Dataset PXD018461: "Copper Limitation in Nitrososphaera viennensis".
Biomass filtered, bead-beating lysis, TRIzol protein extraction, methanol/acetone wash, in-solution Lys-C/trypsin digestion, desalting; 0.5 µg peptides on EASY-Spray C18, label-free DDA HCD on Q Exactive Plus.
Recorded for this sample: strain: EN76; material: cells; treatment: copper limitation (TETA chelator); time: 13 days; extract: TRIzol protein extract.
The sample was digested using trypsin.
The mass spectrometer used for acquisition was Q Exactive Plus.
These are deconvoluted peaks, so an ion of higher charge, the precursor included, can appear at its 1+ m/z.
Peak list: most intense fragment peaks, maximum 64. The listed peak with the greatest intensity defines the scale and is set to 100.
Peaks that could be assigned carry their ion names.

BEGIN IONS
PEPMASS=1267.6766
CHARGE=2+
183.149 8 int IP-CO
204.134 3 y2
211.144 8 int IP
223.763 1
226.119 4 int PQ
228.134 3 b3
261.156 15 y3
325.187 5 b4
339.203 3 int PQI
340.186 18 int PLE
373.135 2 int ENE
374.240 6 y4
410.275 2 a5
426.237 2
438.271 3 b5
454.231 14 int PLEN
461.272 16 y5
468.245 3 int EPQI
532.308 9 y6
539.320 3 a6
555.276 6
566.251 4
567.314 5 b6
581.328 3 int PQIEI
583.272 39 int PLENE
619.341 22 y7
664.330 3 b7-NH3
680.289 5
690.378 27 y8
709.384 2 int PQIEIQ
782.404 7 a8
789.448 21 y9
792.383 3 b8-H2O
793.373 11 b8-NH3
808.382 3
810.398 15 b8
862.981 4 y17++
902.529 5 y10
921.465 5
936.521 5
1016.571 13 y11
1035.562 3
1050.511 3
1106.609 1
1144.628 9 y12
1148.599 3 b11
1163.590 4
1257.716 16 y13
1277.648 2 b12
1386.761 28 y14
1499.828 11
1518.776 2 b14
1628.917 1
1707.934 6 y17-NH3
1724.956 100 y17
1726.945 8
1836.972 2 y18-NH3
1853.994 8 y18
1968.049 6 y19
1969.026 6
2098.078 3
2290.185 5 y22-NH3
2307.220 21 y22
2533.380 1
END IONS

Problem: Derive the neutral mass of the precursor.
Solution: Neutral mass = 2 × (m/z − 1.00728) = 2533.339 Da.

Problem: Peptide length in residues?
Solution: 25 residues long.

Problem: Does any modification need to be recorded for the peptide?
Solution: No modification to report.

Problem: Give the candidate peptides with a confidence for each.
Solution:
1. GGIPLENEPQIEIQNIVASASLGGK | 0.99

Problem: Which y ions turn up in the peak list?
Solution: y2, y3, y4, y5, y6, y7, y8, y9, y10, y11, y12, y13, y14, y17, y18, y19 and y22.